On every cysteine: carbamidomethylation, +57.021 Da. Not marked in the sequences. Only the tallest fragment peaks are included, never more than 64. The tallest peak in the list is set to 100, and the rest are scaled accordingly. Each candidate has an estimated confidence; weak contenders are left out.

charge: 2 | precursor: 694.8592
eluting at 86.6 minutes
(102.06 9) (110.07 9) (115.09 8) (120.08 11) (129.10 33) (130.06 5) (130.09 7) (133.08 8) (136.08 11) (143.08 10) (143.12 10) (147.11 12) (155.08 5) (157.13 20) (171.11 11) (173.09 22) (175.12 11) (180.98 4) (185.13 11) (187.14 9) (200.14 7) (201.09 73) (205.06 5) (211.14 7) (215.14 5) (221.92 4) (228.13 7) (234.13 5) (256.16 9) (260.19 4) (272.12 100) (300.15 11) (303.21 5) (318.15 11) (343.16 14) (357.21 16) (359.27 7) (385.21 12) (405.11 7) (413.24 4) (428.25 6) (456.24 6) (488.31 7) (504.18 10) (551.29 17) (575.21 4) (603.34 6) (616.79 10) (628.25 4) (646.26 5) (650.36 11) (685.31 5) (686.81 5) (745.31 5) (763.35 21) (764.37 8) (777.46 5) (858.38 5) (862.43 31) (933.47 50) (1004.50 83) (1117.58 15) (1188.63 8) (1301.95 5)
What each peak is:
102.06 immonium E
115.09 internal AA-CO
129.10 y1-H2O
130.09 y1-NH3
143.08 internal AA
143.12 internal AV-CO
147.11 y1
157.13 internal AI-CO
171.11 internal AV
173.09 a2
185.13 internal AI
201.09 b2
256.16 internal AIA
260.19 y2
272.12 b3
357.21 a4
359.27 y3
385.21 b4
405.11 internal CDE
428.25 a5
456.24 b5
488.31 y4
504.18 internal VCDE
603.34 y5
862.43 y7
933.47 y8
1004.50 y9
1117.58 y10
1188.63 y11
Proposed peptide: AEAIAAVCDEVLK
Estimated probability: 0.99
Formula: C59H101N15O21S; Monoisotopic mass: 1387.7017 Da; Explained intensity: 70%; Backbone bonds with an ion: 10 of 12; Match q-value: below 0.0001; Protein: Fumarate hydratase class II (fumC, A0ABM5M0W0); Location: 69-81; Residues whose order the peaks leave open: A1-E2, V7-C8

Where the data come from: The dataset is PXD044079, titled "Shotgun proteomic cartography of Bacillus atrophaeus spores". The sample was obtained from Bacillus atrophaeus ATCC 9372. Sample details: strain: ATCC 9372; material: spores; extract: SDS-PAGE single band, trypsin digest. Peptides were generated by digestion with trypsin. Instrument of acquisition: Q Exactive HF.